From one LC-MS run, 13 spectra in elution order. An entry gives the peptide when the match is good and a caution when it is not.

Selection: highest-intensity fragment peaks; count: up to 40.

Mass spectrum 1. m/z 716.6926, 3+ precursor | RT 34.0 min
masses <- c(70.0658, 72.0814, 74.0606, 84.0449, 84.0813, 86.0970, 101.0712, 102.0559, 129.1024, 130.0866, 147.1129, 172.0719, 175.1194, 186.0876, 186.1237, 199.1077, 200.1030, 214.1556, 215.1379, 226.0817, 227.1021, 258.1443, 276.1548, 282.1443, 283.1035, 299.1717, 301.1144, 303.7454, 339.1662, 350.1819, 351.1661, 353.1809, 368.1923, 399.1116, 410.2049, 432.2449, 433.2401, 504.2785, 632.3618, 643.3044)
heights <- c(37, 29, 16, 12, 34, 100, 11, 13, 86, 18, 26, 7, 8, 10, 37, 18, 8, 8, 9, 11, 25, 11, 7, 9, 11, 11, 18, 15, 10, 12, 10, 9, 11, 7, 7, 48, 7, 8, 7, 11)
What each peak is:
* 70.0658 = imm P
* 72.0814 = imm V
* 74.0606 = y1++
* 84.0449 = imm E-H2O
* 84.0813 = imm K-NH3
* 86.0970 = imm L/I
* 102.0559 = imm E
* 129.1024 = y1-H2O
* 130.0866 = y1-NH3
* 147.1129 = y1
* 258.1443 = y2-H2O
* 276.1548 = y2
* 368.1923 = b3-NH3
* 643.3044 = b5
What it could be:
  REVEEIGKPEPDYETVEK via the M+1 peak - 0.30

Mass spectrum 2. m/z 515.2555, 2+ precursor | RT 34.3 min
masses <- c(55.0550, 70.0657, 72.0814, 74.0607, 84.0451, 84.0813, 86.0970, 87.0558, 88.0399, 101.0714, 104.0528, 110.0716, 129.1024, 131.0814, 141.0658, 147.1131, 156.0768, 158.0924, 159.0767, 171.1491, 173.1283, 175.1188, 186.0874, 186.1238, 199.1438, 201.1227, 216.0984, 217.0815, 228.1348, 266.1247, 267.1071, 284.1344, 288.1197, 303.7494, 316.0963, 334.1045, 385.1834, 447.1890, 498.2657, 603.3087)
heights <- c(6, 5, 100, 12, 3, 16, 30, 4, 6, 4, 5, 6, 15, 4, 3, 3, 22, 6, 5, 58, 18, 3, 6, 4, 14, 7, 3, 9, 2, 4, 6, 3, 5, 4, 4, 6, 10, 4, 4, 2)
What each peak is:
* 72.0814 = imm V
* 74.0607 = imm T
* 84.0451 = imm Q-NH3
* 86.0970 = imm L/I
* 88.0399 = imm D
* 101.0714 = imm Q
* 104.0528 = imm M
* 110.0716 = imm H
* 156.0768 = y1
* 171.1491 = a2
* 199.1438 = b2
* 266.1247 = y2-H2O
* 267.1071 = y2-NH3
* 284.1344 = y2
* 316.0963 = int(DSM-H2O)
* 334.1045 = int(DSM)
* 385.1834 = y3
* 447.1890 = int(DSMI)
* 498.2657 = y4
What it could be:
  VVDSMITQH - 0.99
Modified residues: none
Calculated mass: 1028.4961 Da
Error: +0.4 ppm
Matched intensity: 70%
Taxon: Fructobacillus tropaeoli

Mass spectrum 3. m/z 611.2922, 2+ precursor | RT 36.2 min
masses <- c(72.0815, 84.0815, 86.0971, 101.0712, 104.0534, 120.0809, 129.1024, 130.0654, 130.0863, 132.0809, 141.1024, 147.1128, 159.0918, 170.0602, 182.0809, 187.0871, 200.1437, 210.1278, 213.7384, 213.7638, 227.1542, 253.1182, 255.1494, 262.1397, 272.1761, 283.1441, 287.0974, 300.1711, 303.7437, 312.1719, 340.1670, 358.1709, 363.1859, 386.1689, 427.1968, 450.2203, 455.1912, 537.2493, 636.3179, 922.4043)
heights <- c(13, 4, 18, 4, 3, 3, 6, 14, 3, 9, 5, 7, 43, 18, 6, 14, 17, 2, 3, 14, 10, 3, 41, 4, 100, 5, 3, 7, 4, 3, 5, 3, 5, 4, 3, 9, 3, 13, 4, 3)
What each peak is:
* 72.0815 = imm V
* 84.0815 = imm K-NH3
* 86.0971 = imm L/I
* 129.1024 = y1-H2O
* 130.0863 = y1-NH3
* 147.1128 = y1
* 159.0918 = imm W
* 262.1397 = y2
* 272.1761 = a2
* 287.0974 = int(GDN)
* 300.1711 = b2
* 363.1859 = y3
* 386.1689 = int(GDNV)
* 450.2203 = y4
* 537.2493 = y5
* 636.3179 = y6
* 922.4043 = y9
What it could be:
  WIGDNVSSTDK - 0.99
Modified residues: none
Calculated mass: 1220.5673 Da
Error: +2.1 ppm
Matched intensity: 56%

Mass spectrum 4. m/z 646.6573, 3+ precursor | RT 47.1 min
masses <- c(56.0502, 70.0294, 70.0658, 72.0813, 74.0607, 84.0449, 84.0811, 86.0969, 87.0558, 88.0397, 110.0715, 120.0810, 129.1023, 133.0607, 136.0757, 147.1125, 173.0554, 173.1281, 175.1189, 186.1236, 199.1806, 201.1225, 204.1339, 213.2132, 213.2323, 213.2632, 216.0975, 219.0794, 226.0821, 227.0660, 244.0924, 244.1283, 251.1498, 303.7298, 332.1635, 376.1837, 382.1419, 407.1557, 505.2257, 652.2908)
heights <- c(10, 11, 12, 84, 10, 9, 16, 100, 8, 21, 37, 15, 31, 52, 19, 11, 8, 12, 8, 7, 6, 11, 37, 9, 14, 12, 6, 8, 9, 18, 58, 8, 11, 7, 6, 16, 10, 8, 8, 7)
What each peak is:
* 72.0813 = imm V
* 74.0607 = y1++
* 84.0449 = imm E-H2O
* 84.0811 = imm K-NH3
* 86.0969 = imm L/I
* 87.0558 = imm N
* 88.0397 = a1
* 110.0715 = imm H
* 120.0810 = imm F
* 129.1023 = y1-H2O
* 147.1125 = y1
* 173.0554 = b2
* 173.1281 = int(TV-CO)
* 186.1236 = y2-H2O
* 201.1225 = int(TV)
* 204.1339 = y2
* 244.1283 = a3
* 251.1498 = int(LH)
* 376.1837 = y4
* 505.2257 = y5
* 652.2908 = y6
What it could be:
  N[Deamidated]GVNLHLGHTVAAFEGDGK via the M+1 peak - 0.50

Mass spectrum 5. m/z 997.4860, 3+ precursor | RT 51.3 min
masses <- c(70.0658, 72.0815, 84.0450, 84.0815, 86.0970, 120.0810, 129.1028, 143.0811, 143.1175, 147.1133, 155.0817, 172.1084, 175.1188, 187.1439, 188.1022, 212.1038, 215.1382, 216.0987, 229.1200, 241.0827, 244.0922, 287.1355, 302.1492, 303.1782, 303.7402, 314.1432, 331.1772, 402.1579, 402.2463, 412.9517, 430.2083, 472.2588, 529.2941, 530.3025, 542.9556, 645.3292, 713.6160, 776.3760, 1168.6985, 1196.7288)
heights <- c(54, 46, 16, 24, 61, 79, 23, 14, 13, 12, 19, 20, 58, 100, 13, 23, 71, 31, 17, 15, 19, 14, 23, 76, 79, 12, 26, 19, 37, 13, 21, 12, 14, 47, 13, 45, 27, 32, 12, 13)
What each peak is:
* 70.0658 = imm P
* 72.0815 = imm V
* 84.0450 = imm E-H2O
* 84.0815 = imm K-NH3
* 86.0970 = imm L/I
* 120.0810 = imm F
* 143.0811 = int(AA)
* 155.0817 = int(GP)
* 175.1188 = y1
* 187.1439 = a2
* 212.1038 = int(GPG)
* 215.1382 = b2
* 216.0987 = int(DQ-CO)
* 229.1200 = int(VE)
* 244.0922 = int(DQ)
* 302.1492 = int(PGF)
* 303.1782 = y2
* 314.1432 = int(QGQ)
* 402.2463 = y3
* 529.2941 = b5
* 530.3025 = y4
* 645.3292 = y5
* 776.3760 = y6
What it could be:
  TLADKDAALGPGFAVEEDQGQVMDQVQR via the M+2 peak - 0.90
Modified residues: none
Calculated mass: 2987.4295 Da
Matched intensity: 73%
Taxon: Fructobacillus tropaeoli

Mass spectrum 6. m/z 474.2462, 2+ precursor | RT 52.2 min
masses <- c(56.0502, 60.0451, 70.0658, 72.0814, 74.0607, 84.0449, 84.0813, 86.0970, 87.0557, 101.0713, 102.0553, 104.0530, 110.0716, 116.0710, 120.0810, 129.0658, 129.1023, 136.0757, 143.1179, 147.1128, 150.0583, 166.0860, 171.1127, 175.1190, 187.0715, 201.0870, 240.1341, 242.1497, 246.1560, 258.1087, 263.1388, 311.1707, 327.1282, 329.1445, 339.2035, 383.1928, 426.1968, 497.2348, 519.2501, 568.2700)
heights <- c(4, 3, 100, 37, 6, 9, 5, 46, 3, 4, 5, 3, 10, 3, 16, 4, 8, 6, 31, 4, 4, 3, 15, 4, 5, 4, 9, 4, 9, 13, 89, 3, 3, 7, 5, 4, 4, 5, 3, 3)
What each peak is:
* 60.0451 = imm S
* 70.0658 = imm P
* 72.0814 = imm V
* 84.0449 = imm E-H2O
* 101.0713 = int(AG-CO)
* 102.0553 = imm E
* 120.0810 = imm F
* 129.0658 = int(AG)
* 143.1179 = a2
* 166.0860 = y1
* 171.1127 = b2
* 187.0715 = int(GE)
* 201.0870 = int(EA)
* 242.1497 = b3
* 258.1087 = int(AGE)
* 263.1388 = y2
* 329.1445 = int(AGEA)
* 568.2700 = b7-H2O
What it could be:
  AVAGEASVPF - 0.35

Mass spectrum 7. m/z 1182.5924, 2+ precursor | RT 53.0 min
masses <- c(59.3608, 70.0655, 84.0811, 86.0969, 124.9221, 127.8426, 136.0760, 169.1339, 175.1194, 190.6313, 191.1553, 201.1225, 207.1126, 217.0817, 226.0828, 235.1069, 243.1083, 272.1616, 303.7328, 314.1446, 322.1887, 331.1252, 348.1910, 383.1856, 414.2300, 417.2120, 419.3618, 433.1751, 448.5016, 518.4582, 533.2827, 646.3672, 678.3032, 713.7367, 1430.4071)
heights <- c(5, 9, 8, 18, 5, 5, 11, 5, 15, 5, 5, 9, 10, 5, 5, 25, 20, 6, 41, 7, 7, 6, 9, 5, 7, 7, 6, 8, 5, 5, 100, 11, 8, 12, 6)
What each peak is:
* 70.0655 = imm P
* 86.0969 = imm L/I
* 136.0760 = imm Y
* 175.1194 = y1
* 201.1225 = int(LS)
* 207.1126 = a2
* 217.0817 = int(SE)
* 235.1069 = b2
* 243.1083 = int(NQ)
* 272.1616 = int(ALS)
* 314.1446 = int(NQA)
* 322.1887 = y2
* 331.1252 = int(SEN)
* 348.1910 = b3
* 417.2120 = b4-H2O
* 533.2827 = y4
* 646.3672 = y5
* 678.3032 = b6
What it could be:
  YALSENQAQSPVEPTTLPNFR via the M+2 peak - 0.90
Modified residues: none
Calculated mass: 2361.1601 Da
Matched intensity: 67%
Taxon: Fructobacillus tropaeoli

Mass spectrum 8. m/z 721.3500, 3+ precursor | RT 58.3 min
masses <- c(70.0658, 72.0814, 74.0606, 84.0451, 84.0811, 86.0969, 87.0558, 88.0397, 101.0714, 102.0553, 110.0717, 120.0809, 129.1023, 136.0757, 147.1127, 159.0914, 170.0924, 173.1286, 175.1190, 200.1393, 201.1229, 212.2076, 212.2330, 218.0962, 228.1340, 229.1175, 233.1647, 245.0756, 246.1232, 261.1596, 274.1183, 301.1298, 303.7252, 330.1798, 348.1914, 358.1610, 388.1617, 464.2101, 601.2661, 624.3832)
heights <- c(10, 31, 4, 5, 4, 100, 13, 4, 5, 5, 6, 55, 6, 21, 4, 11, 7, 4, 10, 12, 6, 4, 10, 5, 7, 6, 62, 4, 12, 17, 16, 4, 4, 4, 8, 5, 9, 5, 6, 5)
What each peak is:
* 72.0814 = imm V
* 84.0451 = imm E-H2O
* 86.0969 = imm L/I
* 87.0558 = imm N
* 88.0397 = imm D
* 102.0553 = imm E
* 110.0717 = imm H
* 120.0809 = imm F
* 159.0914 = imm W
* 173.1286 = int(IS-CO)
* 175.1190 = y1
* 200.1393 = int(NI-CO)
* 201.1229 = int(IS)
* 228.1340 = int(NI)
* 229.1175 = int(ID)
* 233.1647 = a2
* 246.1232 = int(SW-CO)
* 261.1596 = b2
* 274.1183 = int(SW)
* 301.1298 = int(WN)
* 330.1798 = b3-H2O
* 348.1914 = b3
* 388.1617 = int(SWN)
* 464.2101 = y4
* 601.2661 = y5
What it could be:
  FISWNIDSINAAVEHSSDR via the M+1 peak - 0.65

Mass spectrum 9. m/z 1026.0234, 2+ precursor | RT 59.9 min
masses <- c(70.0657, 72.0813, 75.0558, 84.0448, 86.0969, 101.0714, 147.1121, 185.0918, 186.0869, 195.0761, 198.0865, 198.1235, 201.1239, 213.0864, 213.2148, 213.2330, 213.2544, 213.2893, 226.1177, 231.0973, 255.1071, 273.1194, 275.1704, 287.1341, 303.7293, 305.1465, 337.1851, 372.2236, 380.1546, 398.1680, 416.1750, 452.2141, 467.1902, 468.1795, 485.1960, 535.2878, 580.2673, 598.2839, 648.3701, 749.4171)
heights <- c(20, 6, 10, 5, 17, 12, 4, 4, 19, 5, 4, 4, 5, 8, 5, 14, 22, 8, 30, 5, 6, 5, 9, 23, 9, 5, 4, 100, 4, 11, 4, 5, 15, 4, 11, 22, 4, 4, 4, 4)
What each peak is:
* 70.0657 = imm P
* 72.0813 = imm V
* 84.0448 = imm E-H2O
* 86.0969 = imm L/I
* 101.0714 = imm Q
* 147.1121 = y1
* 186.0869 = int(GQ)
* 198.1235 = int(PQ-CO)
* 201.1239 = int(SL)
* 213.0864 = b2-H2O
* 226.1177 = int(PQ)
* 231.0973 = b2
* 255.1071 = int(GQS-H2O)
* 273.1194 = int(GQS)
* 275.1704 = y2
* 287.1341 = int(TGQ)
* 372.2236 = y3
* 398.1680 = b4-H2O
* 416.1750 = b4
* 485.1960 = b5-H2O
* 535.2878 = y4
* 598.2839 = b6-H2O
* 648.3701 = y5
* 749.4171 = y6
What it could be:
  ETGQSLSELAADVTLYPQK via the M+1 peak - 0.90
Modified residues: none
Calculated mass: 2049.0266 Da
Matched intensity: 73%
Taxon: Fructobacillus tropaeoli

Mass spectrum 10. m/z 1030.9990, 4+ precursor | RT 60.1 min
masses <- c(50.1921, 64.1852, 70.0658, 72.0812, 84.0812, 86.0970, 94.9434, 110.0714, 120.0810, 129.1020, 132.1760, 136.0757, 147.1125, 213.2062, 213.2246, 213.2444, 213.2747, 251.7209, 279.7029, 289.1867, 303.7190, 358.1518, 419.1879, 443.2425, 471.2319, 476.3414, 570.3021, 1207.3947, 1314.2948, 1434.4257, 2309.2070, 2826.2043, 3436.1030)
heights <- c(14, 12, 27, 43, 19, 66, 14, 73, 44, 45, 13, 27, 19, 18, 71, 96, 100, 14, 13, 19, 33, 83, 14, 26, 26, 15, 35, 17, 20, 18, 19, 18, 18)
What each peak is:
* 70.0658 = imm P
* 72.0812 = imm V
* 84.0812 = imm K-NH3
* 86.0970 = imm L/I
* 110.0714 = imm H
* 120.0810 = imm F
* 129.1020 = y1-H2O
* 136.0757 = imm Y
* 147.1125 = y1
* 289.1867 = y3
* 358.1518 = b3
* 443.2425 = a4
* 471.2319 = b4
* 570.3021 = b5
What it could be:
  YGHLVIETWLSDEGTGKPGSINHISM[Oxidation]NTSDADAAFVAAK via the M+2 peak - 0.30
  YGHLVIETWLSDEGTGKPGSINHISM[Oxidation]N[Deamidated]TSDADAAFVAAK via the M+1 peak - 0.15
  YGHLVIETWLSDEGTGKPGSIN[Deamidated]HISM[Oxidation]NTSDADAAFVAAK via the M+1 peak - 0.15

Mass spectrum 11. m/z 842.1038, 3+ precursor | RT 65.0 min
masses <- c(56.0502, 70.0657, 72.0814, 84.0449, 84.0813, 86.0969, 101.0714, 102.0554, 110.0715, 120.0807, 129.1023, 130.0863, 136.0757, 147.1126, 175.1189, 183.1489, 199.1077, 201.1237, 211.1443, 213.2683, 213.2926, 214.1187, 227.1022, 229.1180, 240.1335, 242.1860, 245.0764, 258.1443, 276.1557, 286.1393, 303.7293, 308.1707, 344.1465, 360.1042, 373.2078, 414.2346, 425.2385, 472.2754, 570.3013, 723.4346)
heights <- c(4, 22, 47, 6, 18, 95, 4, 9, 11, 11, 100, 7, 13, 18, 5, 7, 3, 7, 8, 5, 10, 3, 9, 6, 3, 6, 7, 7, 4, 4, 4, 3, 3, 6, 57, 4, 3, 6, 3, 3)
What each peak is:
* 70.0657 = imm P
* 72.0814 = imm V
* 84.0449 = imm E-H2O
* 84.0813 = imm K-NH3
* 86.0969 = imm L/I
* 102.0554 = imm E
* 110.0715 = imm H
* 129.1023 = y1-H2O
* 130.0863 = y1-NH3
* 136.0757 = imm Y
* 147.1126 = y1
* 183.1489 = int(PI-CO)
* 199.1077 = b4-NH3++
* 201.1237 = int(LS)
* 211.1443 = int(PI)
* 227.1022 = int(PE)
* 229.1180 = int(DL)
* 242.1860 = int(LK)
* 245.0764 = int(DE)
* 258.1443 = a3
* 276.1557 = y2
* 286.1393 = b3
* 308.1707 = int(GHL)
* 344.1465 = int(DLD)
* 360.1042 = int(DED)
* 373.2078 = y3
* 414.2346 = b4
* 425.2385 = int(PIVD)
* 472.2754 = y4
* 723.4346 = b7
What it could be:
  N[Deamidated]GLKPIVDLDEDLSAYGHLVPEK via the M+1 peak - 0.60

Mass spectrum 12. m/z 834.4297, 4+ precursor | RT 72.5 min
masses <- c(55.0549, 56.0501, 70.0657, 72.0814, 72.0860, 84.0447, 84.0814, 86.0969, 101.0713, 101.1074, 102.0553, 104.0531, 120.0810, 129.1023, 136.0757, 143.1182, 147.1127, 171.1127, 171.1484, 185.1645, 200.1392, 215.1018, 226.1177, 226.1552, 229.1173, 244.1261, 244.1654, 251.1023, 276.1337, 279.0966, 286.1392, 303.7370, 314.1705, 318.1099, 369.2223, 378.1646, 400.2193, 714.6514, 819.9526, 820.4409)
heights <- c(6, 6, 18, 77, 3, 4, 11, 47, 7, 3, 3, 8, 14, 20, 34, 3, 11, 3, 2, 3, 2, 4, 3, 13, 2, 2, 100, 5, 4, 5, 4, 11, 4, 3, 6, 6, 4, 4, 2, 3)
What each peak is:
* 70.0657 = imm P
* 72.0814 = imm V
* 84.0447 = imm E-H2O
* 84.0814 = imm K-NH3
* 86.0969 = imm L/I
* 101.0713 = imm Q
* 101.1074 = imm K
* 102.0553 = imm E
* 104.0531 = imm M
* 129.1023 = y1-H2O
* 136.0757 = imm Y
* 143.1182 = int(AV-CO)
* 147.1127 = y1
* 171.1127 = int(AV)
* 215.1018 = int(VD)
* 226.1177 = b2-H2O
* 226.1552 = y2-H2O
* 229.1173 = int(LD)
* 244.1261 = b2
* 244.1654 = y2
* 251.1023 = int(DY-CO)
* 279.0966 = int(DY)
* 286.1392 = int(DAV)
* 314.1705 = int(VVD)
* 378.1646 = int(VDY)
* 400.2193 = b4
* 819.9526 = y15++
What it could be:
  DKGVQM[Oxidation]MLDAVVDYLPGPLEVRPYVATDPK via the M+2 peak - 0.30
  DKGVQMM[Oxidation]LDAVVDYLPGPLEVRPYVATDPK via the M+2 peak - 0.30

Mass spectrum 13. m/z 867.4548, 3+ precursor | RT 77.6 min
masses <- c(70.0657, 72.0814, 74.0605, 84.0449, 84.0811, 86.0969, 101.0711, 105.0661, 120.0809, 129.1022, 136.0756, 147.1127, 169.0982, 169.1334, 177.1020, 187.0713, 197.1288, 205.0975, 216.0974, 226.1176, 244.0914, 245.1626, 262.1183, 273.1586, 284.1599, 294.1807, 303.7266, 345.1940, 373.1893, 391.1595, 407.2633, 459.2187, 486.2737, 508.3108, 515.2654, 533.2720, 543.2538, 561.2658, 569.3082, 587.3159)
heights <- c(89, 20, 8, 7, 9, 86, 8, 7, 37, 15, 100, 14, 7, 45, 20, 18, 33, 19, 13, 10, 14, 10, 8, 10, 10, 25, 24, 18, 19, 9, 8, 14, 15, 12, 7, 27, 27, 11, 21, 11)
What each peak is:
* 70.0657 = imm P
* 72.0814 = imm V
* 74.0605 = y1++
* 84.0449 = imm E-H2O
* 84.0811 = imm K-NH3
* 86.0969 = imm L/I
* 101.0711 = imm Q
* 120.0809 = imm F
* 129.1022 = y1-H2O
* 136.0756 = imm Y
* 147.1127 = y1
* 169.0982 = int(PA)
* 169.1334 = int(PV-CO)
* 177.1020 = a2
* 187.0713 = int(GE)
* 197.1288 = int(PV)
* 205.0975 = b2
* 216.0974 = int(SQ)
* 226.1176 = int(PAG)
* 244.0914 = int(GEG)
* 262.1183 = b3
* 284.1599 = int(PVS)
* 294.1807 = y2
* 373.1893 = int(PAGF)
* 391.1595 = b4
* 407.2633 = y3
* 486.2737 = int(PAGFL)
* 508.3108 = y4
* 533.2720 = a6
* 543.2538 = b6-H2O
* 561.2658 = b6
* 587.3159 = int(PAGFLT)
What it could be:
  GFGEGIPAGFLTYPVSQAADITIFK via the M+1 peak - 0.90
Modified residues: none
Calculated mass: 2598.3370 Da
Matched intensity: 87%

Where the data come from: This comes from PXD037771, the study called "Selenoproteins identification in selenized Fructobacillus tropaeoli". The sample originates from Fructobacillus tropaeoli. Cleavage enzyme: trypsin. Data were collected with HCD fragmentation on Q Exactive HF.